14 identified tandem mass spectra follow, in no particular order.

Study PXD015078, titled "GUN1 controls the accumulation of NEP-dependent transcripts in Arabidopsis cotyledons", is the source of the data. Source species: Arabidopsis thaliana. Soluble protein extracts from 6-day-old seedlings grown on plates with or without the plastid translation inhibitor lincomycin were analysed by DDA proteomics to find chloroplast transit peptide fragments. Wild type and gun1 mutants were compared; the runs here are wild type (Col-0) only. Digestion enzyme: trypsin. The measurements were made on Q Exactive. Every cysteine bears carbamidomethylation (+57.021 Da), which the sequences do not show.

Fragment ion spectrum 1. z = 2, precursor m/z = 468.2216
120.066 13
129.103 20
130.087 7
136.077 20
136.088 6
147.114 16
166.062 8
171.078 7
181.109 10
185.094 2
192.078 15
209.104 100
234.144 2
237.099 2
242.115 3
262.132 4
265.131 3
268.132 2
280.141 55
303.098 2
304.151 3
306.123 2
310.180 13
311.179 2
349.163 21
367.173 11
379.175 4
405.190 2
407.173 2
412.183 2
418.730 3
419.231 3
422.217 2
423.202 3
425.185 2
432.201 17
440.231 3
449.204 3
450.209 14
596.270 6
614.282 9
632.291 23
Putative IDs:
- KTEESGPST (high)
Error: +4.6 ppm
Share of listed intensity explained: 11%
Observed mass: 934.429 Da
Peak labels: {"y1": 120.07, "y3": 304.15, "b6": 632.29, "b6-H2O": 614.28}

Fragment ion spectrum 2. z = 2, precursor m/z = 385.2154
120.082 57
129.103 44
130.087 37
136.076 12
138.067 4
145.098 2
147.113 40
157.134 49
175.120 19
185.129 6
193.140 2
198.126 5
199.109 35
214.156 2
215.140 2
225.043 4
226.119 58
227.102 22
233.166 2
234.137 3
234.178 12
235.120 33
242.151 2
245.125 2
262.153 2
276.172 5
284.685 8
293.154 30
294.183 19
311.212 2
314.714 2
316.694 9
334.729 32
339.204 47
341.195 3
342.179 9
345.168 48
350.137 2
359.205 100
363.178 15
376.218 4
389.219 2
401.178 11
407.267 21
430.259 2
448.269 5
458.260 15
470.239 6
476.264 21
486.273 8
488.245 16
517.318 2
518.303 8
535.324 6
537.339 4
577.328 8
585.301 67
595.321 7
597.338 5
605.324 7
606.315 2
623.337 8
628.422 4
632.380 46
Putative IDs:
- AIPEPSR (very high)
Error: +4.2 ppm
Share of listed intensity explained: 29%
Observed mass: 768.416 Da
Peak labels: {"y1": 175.12, "y2": 262.15, "y3": 359.21, "y4": 488.25, "y5": 585.30, "y5^2+": 293.15, "b2": 185.13, "y2-NH3": 245.13, "y3-H2O": 341.20, "y3-NH3": 342.18, "y4-H2O": 470.24, "a2": 157.13}

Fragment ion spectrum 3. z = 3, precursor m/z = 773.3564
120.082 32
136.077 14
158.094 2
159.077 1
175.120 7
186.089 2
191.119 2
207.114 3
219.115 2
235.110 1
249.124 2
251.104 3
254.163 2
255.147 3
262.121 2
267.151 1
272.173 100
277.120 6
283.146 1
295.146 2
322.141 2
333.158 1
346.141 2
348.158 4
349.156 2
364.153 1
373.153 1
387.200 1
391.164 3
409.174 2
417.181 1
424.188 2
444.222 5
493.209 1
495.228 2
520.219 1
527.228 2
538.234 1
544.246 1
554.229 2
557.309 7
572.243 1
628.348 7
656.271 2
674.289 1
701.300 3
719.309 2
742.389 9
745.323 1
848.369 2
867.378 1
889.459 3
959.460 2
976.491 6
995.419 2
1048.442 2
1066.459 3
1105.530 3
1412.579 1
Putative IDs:
- TGYSYFFEAFESFNALGDPR (very high)
Error: +6.3 ppm
Share of listed intensity explained: 94%
Observed mass: 2317.047 Da
Peak labels: {"y1": 175.12, "y2": 272.17, "y3": 387.20, "y4": 444.22, "y5": 557.31, "y6": 628.35, "y7": 742.39, "y8": 889.46, "y9": 976.49, "y10": 1105.53, "b2": 159.08, "b3": 322.14, "b4": 409.17, "b5": 572.24, "b6": 719.31, "b8": 995.42, "b9": 1066.46, "y1-NH3": 158.09, "y2-H2O": 254.16, "y2-NH3": 255.15, "y9-NH3": 959.46, "b4-H2O": 391.16, "b5-H2O": 554.23, "b6-H2O": 701.30, "b7-H2O": 848.37, "b9-H2O": 1048.44, "a5": 544.25, "internal NA": 186.09, "internal AF-CO": 191.12, "internal SF-CO": 207.11, "internal AF": 219.12, "internal SF": 235.11, "internal FE-CO": 249.12, "internal YS": 251.10, "internal FN": 262.12, "internal FF-CO": 267.15, "internal FE": 277.12, "internal FF": 295.15, "internal FNA": 333.16, "internal FES-H2O": 346.14, "internal FEA": 348.16, "internal FES": 364.15, "internal FFE": 424.19, "internal FFEA": 495.23, "imm(F)": 120.08, "imm(Y)": 136.08}

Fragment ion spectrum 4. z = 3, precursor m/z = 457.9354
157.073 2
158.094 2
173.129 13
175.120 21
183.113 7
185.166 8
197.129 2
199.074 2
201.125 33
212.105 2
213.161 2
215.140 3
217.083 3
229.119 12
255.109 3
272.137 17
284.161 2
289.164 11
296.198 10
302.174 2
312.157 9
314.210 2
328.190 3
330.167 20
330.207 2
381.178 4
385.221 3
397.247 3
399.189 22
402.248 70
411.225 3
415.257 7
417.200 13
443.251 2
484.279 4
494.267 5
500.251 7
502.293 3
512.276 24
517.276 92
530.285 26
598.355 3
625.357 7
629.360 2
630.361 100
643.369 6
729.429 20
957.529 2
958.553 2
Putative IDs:
- LSLTDIVIDINR (very high)
Error: +5.4 ppm
Share of listed intensity explained: 91%
Observed mass: 1370.784 Da
Peak labels: {"y1": 175.12, "y2": 289.16, "y3": 402.25, "y4": 517.28, "y5": 630.36, "y6": 729.43, "b2": 201.13, "b3": 314.21, "b4": 415.26, "b5": 530.29, "b6": 643.37, "y1-NH3": 158.09, "y2-NH3": 272.14, "y3-NH3": 385.22, "y4-NH3": 500.25, "b2-H2O": 183.11, "b3-H2O": 296.20, "b4-H2O": 397.25, "b5-H2O": 512.28, "b6-H2O": 625.36, "a2": 173.13, "a5": 502.29, "internal IV-CO": 185.17, "internal LT-H2O": 197.13, "internal TD-H2O": 199.07, "internal IV": 213.16, "internal LT": 215.14, "internal TD": 217.08, "internal DI": 229.12, "internal SLT-H2O": 284.16, "internal SLT": 302.17, "internal LTD-H2O": 312.16, "internal DIV": 328.19, "internal LTD": 330.17, "internal SLTD": 417.20, "internal LTDI": 443.25}

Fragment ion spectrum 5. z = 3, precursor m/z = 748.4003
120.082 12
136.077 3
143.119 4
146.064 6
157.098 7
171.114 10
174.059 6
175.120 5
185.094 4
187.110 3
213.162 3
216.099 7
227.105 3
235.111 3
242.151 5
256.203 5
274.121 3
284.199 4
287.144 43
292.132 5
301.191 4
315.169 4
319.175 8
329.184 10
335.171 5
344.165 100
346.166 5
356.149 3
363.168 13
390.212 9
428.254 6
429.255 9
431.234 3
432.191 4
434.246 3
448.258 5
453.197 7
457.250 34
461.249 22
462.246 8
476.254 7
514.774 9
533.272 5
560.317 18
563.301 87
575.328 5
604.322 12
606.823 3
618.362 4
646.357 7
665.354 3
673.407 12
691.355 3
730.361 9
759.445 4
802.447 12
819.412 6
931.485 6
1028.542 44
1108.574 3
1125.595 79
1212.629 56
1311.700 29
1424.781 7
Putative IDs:
- (ac)-MLGIFSGAIVSPPEELVAAGSR (very high)
Error: +5.5 ppm
Share of listed intensity explained: 90%
Observed mass: 2242.179 Da
Peak labels: {"y1": 175.12, "y3": 319.18, "y4": 390.21, "y5": 461.25, "y6": 560.32, "y7": 673.41, "y8": 802.45, "y9": 931.49, "y10": 1028.54, "y10^2+": 514.77, "y11": 1125.60, "y11^2+": 563.30, "y12": 1212.63, "y12^2+": 606.82, "y13": 1311.70, "y14": 1424.78, "b1": 174.06, "b2": 287.14, "b3": 344.17, "b4": 457.25, "b5": 604.32, "b6": 691.36, "b8": 819.41, "y11-NH3": 1108.57, "b7-H2O": 730.36, "a1": 146.06, "a4": 429.26, "internal LG-CO": 143.12, "internal SP-CO": 157.10, "internal LG": 171.11, "internal SP": 185.09, "internal VS": 187.11, "internal IV": 213.16, "internal SGA": 216.10, "internal PE": 227.11, "internal FS": 235.11, "internal GAI": 242.15, "internal FSG-H2O": 274.12, "internal LGI": 284.20, "internal FSG": 292.13, "internal SGAI": 329.18, "internal PEE": 356.15, "internal FSGA": 363.17, "internal PPEE": 453.20, "internal PPEELV": 665.35, "imm(F)": 120.08}

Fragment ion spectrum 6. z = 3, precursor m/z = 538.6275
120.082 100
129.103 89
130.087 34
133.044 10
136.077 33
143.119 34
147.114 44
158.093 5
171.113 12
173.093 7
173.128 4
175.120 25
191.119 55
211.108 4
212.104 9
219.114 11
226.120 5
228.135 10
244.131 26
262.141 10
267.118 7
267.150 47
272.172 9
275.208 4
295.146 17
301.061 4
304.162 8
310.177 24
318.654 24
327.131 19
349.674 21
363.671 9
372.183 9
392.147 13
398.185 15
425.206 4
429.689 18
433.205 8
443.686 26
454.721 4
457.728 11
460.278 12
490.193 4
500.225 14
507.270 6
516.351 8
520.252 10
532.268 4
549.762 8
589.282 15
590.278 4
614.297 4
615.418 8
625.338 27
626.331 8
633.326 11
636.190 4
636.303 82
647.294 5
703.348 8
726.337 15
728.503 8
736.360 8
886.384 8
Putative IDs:
- DRPYGHCLVAGLKK (very high)
Error: +6.1 ppm
Share of listed intensity explained: 30%
Observed mass: 1612.861 Da
Peak labels: {"y1": 147.11, "y2": 275.21, "y5": 516.35, "y6": 615.42, "y7": 728.50, "b5": 589.28, "b6": 726.34, "b6^2+": 363.67, "b7^2+": 443.69, "b8^2+": 500.23, "b9^2+": 549.76, "y1-H2O": 129.10, "y1-NH3": 130.09, "internal VAG": 228.14, "imm(C(cam))": 133.04, "imm(Y)": 136.08}

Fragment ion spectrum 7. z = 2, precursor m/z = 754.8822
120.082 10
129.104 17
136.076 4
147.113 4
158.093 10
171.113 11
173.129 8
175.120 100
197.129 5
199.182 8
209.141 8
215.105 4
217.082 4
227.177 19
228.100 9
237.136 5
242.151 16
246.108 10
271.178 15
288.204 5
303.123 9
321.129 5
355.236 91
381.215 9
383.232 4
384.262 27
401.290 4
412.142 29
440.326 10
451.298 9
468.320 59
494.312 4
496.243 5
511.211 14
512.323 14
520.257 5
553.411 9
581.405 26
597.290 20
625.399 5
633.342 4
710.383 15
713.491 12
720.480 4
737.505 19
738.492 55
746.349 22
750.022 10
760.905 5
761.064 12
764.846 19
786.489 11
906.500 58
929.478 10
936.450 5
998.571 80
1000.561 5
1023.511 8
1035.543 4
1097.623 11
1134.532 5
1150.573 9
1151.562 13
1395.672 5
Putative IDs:
- IGSTDEPVITDSFK (high)
Error: +6.1 ppm
Share of listed intensity explained: 16%
Observed mass: 1507.750 Da
Peak labels: {"y1": 147.11, "y3": 381.22, "y4": 496.24, "y5": 597.29, "y6": 710.38, "y8": 906.50, "y9": 1035.54, "y10": 1150.57, "y13": 1395.67, "b2": 171.11, "y1-H2O": 129.10, "imm(F)": 120.08}

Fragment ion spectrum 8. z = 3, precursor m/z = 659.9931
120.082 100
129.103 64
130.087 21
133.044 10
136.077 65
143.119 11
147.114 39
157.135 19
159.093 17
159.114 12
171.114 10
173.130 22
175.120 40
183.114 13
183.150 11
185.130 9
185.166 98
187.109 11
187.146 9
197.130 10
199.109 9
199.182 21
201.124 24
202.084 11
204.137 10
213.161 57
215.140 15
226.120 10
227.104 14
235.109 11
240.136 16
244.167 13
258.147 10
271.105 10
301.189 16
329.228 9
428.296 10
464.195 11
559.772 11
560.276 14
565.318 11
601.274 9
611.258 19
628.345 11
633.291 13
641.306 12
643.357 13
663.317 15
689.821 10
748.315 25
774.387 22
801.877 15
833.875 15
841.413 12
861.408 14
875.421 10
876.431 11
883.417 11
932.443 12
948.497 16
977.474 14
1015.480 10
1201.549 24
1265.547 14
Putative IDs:
- VIVSGGSIGEM(ox)ALHFCER (very high)
Error: +6.4 ppm
Share of listed intensity explained: 40%
Source protein: T-complex protein 1 subunit theta (CCT8, Q94K05)
Position in protein: 293-310
Species: Arabidopsis thaliana
Observed mass: 1976.957 Da
Peak labels: {"y1": 175.12, "y3": 464.20, "y4": 611.26, "y6": 861.41, "y7": 932.44, "y10": 1265.55, "y11^2+": 689.82, "y15^2+": 833.88, "y16^2+": 883.42, "b2": 213.16, "y8-CH4SO": 1015.48, "y10-CH4SO": 1201.55, "y15-CH4SO^2+": 801.88, "a2": 185.17, "internal SGG": 202.08, "internal GSI-H2O": 240.14, "internal GSI": 258.15, "imm(F)": 120.08, "imm(C(cam))": 133.04}

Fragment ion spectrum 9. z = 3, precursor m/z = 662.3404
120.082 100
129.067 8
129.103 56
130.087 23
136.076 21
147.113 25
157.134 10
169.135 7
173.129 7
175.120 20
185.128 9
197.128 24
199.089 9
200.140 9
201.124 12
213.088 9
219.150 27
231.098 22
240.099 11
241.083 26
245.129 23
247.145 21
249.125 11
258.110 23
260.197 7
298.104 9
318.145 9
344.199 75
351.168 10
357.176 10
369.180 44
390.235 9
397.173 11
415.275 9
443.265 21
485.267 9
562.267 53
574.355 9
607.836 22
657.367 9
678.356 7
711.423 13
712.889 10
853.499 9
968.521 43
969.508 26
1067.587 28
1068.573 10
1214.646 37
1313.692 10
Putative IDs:
- EEGVEQVFVDAAHAIGSVK (very high)
Error: +4.6 ppm
Share of listed intensity explained: 48%
Source protein: L-cysteine desulfhydrase (LCD, Q9M1R1)
Position in protein: 222-240
Species: Arabidopsis thaliana
Observed mass: 1983.999 Da
Peak labels: {"y1": 147.11, "y4": 390.24, "y6": 574.36, "y7": 711.42, "y9": 853.50, "y10": 968.52, "y11": 1067.59, "y12": 1214.65, "y12^2+": 607.84, "y13^2+": 657.37, "y1-H2O": 129.10, "y1-NH3": 130.09, "y14-NH3^2+": 712.89, "b2-H2O": 241.08, "b3-H2O": 298.10, "b4-H2O": 397.17, "a2": 231.10, "internal DAA": 258.11, "internal VEQ": 357.18, "imm(F)": 120.08}

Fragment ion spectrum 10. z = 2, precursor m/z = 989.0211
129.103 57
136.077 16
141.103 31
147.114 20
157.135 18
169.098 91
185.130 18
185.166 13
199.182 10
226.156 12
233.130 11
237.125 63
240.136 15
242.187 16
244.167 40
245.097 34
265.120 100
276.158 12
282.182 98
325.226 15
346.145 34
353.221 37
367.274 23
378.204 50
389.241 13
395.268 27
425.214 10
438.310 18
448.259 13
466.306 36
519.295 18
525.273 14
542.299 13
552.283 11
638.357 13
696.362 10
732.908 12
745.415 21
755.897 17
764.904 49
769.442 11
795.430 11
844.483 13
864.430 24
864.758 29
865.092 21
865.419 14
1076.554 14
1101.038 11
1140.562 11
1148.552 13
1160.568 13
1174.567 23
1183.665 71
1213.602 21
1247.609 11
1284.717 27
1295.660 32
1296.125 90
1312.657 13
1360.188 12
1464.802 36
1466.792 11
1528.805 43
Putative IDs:
- TYIAPM(ox)TPELVEQVIEK (very high)
Error: +5.1 ppm
Share of listed intensity explained: 45%
Observed mass: 1976.028 Da
Peak labels: {"y1": 147.11, "y2": 276.16, "y3": 389.24, "y6": 745.42, "y7": 844.48, "y10": 1183.67, "y11": 1284.72, "y13": 1528.81, "y13^2+": 764.90, "b2": 265.12, "b3": 378.20, "y1-H2O": 129.10, "y13-CH4SO": 1464.80, "y13-CH4SO^2+": 732.91, "y13-H2O^2+": 755.90, "a2": 237.13, "internal IAP": 282.18, "internal PM(ox)T": 346.15, "internal PELVEQ": 696.36, "imm(Y)": 136.08}

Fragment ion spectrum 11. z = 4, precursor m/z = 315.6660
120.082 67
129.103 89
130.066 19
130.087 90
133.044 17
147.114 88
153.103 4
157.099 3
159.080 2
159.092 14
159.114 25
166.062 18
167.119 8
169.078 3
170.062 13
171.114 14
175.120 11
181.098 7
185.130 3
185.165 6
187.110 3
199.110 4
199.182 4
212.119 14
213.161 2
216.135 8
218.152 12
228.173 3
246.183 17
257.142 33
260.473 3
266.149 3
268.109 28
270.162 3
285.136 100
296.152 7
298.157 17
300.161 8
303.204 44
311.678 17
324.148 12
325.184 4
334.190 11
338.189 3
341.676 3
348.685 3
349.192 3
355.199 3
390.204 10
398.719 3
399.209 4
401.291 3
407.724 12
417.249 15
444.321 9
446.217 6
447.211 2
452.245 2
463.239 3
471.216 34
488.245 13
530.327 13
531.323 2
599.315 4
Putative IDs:
- FHWKPTCGVK (very high)
Error: +5.4 ppm
Share of listed intensity explained: 68%
Observed mass: 1258.635 Da
Peak labels: {"y1": 147.11, "y2": 246.18, "y3": 303.20, "y4": 463.24, "b2": 285.14, "b3": 471.22, "b4": 599.32, "b4^2+": 300.16, "b5^2+": 348.69, "b6^2+": 399.21, "y1-H2O": 129.10, "y1-NH3": 130.09, "y2-H2O": 228.17, "y4-NH3": 446.22, "b6-H2O^2+": 390.20, "a2": 257.14, "internal GV": 157.10, "internal PT-CO": 171.11, "internal PT-H2O": 181.10, "internal PT": 199.11, "internal HW-CO": 296.15, "internal HW": 324.15, "internal HWK": 452.25, "imm(F)": 120.08, "imm(C(cam))": 133.04, "imm(W)": 159.09}

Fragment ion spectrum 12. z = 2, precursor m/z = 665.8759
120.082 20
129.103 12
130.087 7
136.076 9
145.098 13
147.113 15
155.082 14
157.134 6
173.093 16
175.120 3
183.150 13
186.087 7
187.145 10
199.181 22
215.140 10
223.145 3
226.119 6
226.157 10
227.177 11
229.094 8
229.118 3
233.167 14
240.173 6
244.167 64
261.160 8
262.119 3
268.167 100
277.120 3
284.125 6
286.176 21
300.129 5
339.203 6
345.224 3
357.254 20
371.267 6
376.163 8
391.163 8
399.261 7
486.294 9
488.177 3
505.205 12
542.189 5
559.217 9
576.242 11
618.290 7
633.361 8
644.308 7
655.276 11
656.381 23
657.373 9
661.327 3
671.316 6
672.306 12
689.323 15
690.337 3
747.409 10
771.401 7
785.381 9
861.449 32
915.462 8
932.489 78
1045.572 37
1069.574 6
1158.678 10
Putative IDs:
- ATLLANNFELPK (very high)
Error: +6.0 ppm
Share of listed intensity explained: 73%
Observed mass: 1329.737 Da
Peak labels: {"y1": 147.11, "y2": 244.17, "y3": 357.25, "y4": 486.29, "y5": 633.36, "y6": 747.41, "y7": 861.45, "y8": 932.49, "y9": 1045.57, "b2": 173.09, "b3": 286.18, "b4": 399.26, "y1-H2O": 129.10, "y1-NH3": 130.09, "y2-H2O": 226.16, "y8-NH3": 915.46, "b2-H2O": 155.08, "b3-H2O": 268.17, "b10-H2O": 1069.57, "a2": 145.10, "a4": 371.27, "internal AN": 186.09, "internal TL-CO": 187.15, "internal LL-CO": 199.18, "internal TL": 215.14, "internal LL": 227.18, "internal NN": 229.09, "internal NF": 262.12, "internal FE": 277.12, "internal ANN": 300.13, "internal NNF": 376.16, "internal NFE": 391.16, "internal NNFE": 505.21, "imm(F)": 120.08}

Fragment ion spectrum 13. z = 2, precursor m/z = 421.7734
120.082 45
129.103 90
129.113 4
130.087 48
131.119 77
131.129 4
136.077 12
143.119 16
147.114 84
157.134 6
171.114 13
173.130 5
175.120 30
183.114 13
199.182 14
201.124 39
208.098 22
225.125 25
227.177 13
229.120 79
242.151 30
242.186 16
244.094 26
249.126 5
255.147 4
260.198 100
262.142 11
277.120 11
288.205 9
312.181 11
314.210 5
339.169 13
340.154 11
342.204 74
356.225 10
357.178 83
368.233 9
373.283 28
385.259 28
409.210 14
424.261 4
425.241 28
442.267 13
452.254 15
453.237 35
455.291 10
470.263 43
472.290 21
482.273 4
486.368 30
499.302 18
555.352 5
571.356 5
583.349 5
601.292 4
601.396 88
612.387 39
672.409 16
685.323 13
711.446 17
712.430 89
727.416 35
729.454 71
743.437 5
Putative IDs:
- LQDLIIK (very high)
Error: +5.9 ppm
Share of listed intensity explained: 69%
Observed mass: 841.532 Da
Peak labels: {"y1": 147.11, "y2": 260.20, "y3": 373.28, "y4": 486.37, "y5": 601.40, "y6": 729.45, "b2": 242.15, "b3": 357.18, "b4": 470.26, "b5": 583.35, "y1-H2O": 129.10, "y1-NH3": 130.09, "y2-H2O": 242.19, "y6-H2O": 711.45, "y6-NH3": 712.43, "y6-H2O^2+": 356.23, "b2-NH3": 225.13, "b3-H2O": 339.17, "b3-NH3": 340.15, "b4-H2O": 452.25, "b4-NH3": 453.24, "a4": 442.27, "a5": 555.35, "internal LI-CO": 199.18, "internal DL-CO": 201.12, "internal LI": 227.18, "internal DL": 229.12, "internal QD": 244.09, "internal DLI": 342.20, "internal DLII": 455.29}

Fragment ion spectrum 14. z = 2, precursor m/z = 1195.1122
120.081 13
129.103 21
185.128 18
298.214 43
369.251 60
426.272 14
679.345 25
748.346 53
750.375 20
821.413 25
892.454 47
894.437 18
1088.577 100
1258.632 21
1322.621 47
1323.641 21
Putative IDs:
- LALALGDENAVSM(ox)PVAAAANEAFK (high)
Error: +4.3 ppm
Share of listed intensity explained: 77%
Observed mass: 2388.210 Da
Peak labels: {"y6": 679.35, "y7": 750.38, "y8": 821.41, "y9": 892.45, "y11": 1088.58, "y13": 1322.62, "b2": 185.13, "b3": 298.21, "b4": 369.25, "y1-H2O": 129.10, "imm(F)": 120.08}